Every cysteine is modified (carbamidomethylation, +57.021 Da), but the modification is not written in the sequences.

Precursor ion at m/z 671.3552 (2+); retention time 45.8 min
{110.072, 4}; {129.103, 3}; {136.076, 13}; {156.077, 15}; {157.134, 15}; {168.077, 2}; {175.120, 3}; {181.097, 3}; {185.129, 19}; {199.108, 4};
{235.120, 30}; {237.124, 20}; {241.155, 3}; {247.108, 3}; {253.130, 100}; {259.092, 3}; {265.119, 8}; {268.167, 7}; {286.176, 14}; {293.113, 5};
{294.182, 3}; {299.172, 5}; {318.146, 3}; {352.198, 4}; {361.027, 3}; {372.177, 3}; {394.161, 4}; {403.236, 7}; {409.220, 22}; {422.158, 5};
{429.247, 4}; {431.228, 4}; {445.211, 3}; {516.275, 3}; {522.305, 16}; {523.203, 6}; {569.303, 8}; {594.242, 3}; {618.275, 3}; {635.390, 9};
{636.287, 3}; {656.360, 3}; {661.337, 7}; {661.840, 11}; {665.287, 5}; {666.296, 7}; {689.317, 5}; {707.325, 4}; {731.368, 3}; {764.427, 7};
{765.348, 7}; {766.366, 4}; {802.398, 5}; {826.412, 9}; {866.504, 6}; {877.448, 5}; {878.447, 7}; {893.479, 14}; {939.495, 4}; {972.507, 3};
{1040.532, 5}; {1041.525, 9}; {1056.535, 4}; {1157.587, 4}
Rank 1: LATYEEILGVPH (99%)
PTMs: none | Chemical formula: C62H96N14O19 | Precursor mass error: -1.3 ppm | Explained intensity: 70% | Cleavages seen: 10 of 11 | From protein: NBAS subunit of NRZ tethering complex (NBAS, A2RRP1) | Location: 695-706 | Stretches of unproven order: L1-A2
What each peak is:
ion	m/z
Imm-H	110.072
Imm-Y	136.076
y1	156.077
a2	157.134
b2	185.129
y2-H2O	235.120
int. TY-CO	237.124
int. TY-H2O	247.108
y2	253.130
int. EE	259.092
int. TY	265.119
b3-H2O	268.167
b3	286.176
int. YE	293.113
y3	352.198
int. EEI	372.177
int. TYE	394.161
y4	409.220
int. YEE	422.158
b4-H2O	431.228
y5	522.305
int. TYEE	523.203
y6	635.390
b6-H2O	689.317
b6	707.325
y7	764.427
b7-H2O	802.398
y8	893.479
b9-H2O	972.507
y9	1056.535
y10	1157.587

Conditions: The sample was sourced from Homo sapiens. Fragmentation | HCD.